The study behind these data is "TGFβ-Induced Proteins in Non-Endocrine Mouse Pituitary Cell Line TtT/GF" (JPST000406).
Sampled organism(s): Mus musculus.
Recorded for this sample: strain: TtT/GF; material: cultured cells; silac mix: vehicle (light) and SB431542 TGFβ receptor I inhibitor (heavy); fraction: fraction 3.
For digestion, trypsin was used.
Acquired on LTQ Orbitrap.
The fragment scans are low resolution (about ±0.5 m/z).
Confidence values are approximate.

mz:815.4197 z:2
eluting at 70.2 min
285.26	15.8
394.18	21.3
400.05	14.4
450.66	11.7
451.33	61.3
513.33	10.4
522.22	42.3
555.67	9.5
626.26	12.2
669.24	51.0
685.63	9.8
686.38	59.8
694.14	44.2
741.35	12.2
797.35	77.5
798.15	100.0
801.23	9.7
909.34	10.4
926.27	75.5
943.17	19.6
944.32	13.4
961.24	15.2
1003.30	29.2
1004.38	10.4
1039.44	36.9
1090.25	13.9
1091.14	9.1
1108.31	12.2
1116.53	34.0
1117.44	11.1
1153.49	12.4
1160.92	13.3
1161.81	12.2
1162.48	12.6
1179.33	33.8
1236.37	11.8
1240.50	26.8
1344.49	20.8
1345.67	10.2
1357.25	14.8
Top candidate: ELFSNLQEFAGPSGK[Label:13C(6)]
Probability: 99%
Could also be: n/a
PTMs: a heavy SILAC label on K15 | Error: +6.5 ppm | Cleavages seen: 10 of 14 | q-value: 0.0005 | Neutral mass: 1628.825 Da
Explained peaks: {"y(4)": 394.18, "y(8)²⁺": 400.05, "y(5)": 451.33, "y(6)": 522.22, "y(7)": 669.24, "b(6)-H2O": 686.38, "y(13)²⁺": 694.14, "y(8)": 798.15, "y(9)-NH3": 909.34, "y(9)": 926.27, "b(8)": 961.24, "y(10)": 1039.44, "b(9)": 1108.31, "y(11)": 1153.49, "b(10)-NH3": 1162.48, "b(10)": 1179.33, "b(11)": 1236.37, "y(12)": 1240.50}